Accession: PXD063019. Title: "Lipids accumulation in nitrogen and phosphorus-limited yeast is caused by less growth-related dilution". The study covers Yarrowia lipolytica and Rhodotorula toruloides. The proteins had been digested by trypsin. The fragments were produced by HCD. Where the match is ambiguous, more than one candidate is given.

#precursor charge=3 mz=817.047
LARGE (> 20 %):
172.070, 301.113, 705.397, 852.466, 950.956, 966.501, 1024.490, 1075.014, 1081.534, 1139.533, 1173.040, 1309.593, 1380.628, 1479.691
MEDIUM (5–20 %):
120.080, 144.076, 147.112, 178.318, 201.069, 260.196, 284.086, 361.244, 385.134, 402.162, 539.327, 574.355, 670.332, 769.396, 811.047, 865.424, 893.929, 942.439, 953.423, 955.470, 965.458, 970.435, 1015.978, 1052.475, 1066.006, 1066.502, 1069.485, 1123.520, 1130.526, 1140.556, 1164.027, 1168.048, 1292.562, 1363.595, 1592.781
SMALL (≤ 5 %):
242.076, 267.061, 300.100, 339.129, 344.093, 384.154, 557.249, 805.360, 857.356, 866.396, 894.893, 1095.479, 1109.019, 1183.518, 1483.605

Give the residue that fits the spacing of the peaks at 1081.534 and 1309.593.
The gap comes to 228.059. The residue that fits is cysteine (C) with N-ethylmaleimide, residue mass 228.057.

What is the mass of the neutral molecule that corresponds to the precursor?
Subtract 1.00728 from the m/z and multiply the result by 3: 2448.119 Da.

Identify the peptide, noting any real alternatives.
NGETFNGHLVAC(+125.05)DNFMNVTLK, probability 99%

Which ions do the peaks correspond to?
y1 147.11; y2 260.20; y3 361.24; y5 574.36; y6 705.40; y7 852.47; y8 966.50; y9 1081.53; y10 1309.59; y11 1380.63; y12 1479.69; y13 1592.78; y14 2+ 865.42; y15 2+ 893.93; y16 2+ 950.96; y17 2+ 1024.49; y18 2+ 1075.01; y19 2+ 1139.53; y20 2+ 1168.05; b2 172.07; b3 301.11; b4 402.16; b8 857.36; b9 970.44; b11 1140.56; b19 2+ 1095.48; y10-NH3 1292.56; y11-NH3 1363.60; y16-NH3 2+ 942.44; y17-NH3 2+ 1015.98; y18-H2O 2+ 1066.01; y18-NH3 2+ 1066.50; y19-H2O 2+ 1130.53; b3-NH3 284.09; b4-H2O 384.15; b4-NH3 385.13; b10-NH3 1052.48; b11-NH3 1123.52; a2 144.08; prec-H2O 3+ 811.05; AC(+125.05) internal 300.10; C(+125.05)D internal 344.09; imm F 120.08

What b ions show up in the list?
b2, b3, b4, b8, b9, b11 and b19.

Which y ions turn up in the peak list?
y1, y2, y3, y5, y6, y7, y8, y9, y10, y11, y12, y13, y14, y15, y16, y17, y18, y19 and y20.